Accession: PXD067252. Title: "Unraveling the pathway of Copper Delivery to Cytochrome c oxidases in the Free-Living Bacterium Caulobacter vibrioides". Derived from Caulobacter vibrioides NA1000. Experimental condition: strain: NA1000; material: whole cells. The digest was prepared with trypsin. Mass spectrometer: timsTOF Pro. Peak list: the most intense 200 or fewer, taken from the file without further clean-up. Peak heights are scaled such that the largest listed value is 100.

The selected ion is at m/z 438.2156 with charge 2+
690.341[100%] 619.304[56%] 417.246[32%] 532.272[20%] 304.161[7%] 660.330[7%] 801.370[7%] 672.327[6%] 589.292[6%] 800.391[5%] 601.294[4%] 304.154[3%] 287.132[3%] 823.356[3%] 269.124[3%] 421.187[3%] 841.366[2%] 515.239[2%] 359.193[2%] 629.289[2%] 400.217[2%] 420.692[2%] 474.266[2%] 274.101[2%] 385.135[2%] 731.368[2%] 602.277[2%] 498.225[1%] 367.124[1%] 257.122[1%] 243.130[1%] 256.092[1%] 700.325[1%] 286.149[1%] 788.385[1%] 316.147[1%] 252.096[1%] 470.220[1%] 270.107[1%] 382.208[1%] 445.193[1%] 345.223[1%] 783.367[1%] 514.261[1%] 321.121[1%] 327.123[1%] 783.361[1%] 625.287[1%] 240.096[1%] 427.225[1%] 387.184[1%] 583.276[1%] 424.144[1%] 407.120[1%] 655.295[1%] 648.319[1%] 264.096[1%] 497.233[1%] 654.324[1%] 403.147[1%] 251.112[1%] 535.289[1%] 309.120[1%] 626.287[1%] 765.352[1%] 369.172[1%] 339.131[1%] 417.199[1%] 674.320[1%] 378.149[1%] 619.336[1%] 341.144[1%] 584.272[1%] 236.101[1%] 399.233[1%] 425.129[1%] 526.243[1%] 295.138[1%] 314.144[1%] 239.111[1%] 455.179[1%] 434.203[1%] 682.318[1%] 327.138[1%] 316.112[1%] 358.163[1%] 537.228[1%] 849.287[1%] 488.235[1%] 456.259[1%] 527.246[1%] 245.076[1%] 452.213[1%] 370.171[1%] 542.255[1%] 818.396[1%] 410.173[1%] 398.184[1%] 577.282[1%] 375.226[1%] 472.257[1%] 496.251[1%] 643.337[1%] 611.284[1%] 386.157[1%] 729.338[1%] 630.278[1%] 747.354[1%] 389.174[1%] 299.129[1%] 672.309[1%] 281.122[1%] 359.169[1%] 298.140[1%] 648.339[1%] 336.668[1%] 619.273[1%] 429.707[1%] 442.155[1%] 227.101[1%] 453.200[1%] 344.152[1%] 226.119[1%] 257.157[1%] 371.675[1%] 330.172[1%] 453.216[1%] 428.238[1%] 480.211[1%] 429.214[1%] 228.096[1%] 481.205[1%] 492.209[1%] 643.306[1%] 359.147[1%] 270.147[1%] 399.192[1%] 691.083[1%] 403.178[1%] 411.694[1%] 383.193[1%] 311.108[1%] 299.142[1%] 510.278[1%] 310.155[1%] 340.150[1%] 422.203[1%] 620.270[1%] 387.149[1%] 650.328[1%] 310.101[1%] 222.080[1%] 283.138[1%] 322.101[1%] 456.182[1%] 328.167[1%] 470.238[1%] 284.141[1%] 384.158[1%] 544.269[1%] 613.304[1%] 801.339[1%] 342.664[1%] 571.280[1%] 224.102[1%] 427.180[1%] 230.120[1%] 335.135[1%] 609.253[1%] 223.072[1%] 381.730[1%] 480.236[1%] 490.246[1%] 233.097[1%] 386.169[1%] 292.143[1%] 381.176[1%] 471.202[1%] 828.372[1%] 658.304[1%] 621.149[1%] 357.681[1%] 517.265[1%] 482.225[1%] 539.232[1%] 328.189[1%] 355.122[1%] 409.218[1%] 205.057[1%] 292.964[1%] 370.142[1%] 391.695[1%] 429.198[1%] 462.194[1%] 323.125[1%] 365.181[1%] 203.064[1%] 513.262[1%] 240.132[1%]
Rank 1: GQASDIER
Conf.: 0.99
Runners-up: n/a
Calculated mass: 874.4145 Da; Bond coverage: 6 of 7; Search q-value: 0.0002; Protein: ATP-dependent Clp protease proteolytic subunit (clpP, B8GX16); Protein's organism: Caulobacter vibrioides; Order not shown by the fragments: E7-R8
Fragment matches:
690.34	y6
619.30	y5
417.25	y3
532.27	y4
304.16	y2
801.37	y7-NH3
672.33	y6-H2O
800.39	y7-H2O
601.29	y5-H2O
287.13	y2-NH3
400.22	y3-NH3
274.10	ASD internal
602.28	y5-NH3
257.12	b3
256.09	ASD-H2O internal
286.15	y2-H2O
316.15	SDI internal
445.19	SDIE internal
514.26	y4-H2O
240.10	b3-NH3
387.18	ASDI internal
399.23	y3-H2O
239.11	b3-H2O
358.16	DIE internal
818.40	y7
298.14	SDI-H2O internal
336.67	y6-H2O^2
442.16	b5-NH3
310.16	y5^2
340.15	DIE-H2O internal
203.06	SD internal
Likely also present: SGAADEAVR (2+), giving y3 345.22, y4 474.27, y5 589.29, y6 660.33, y7 731.37, y8 788.39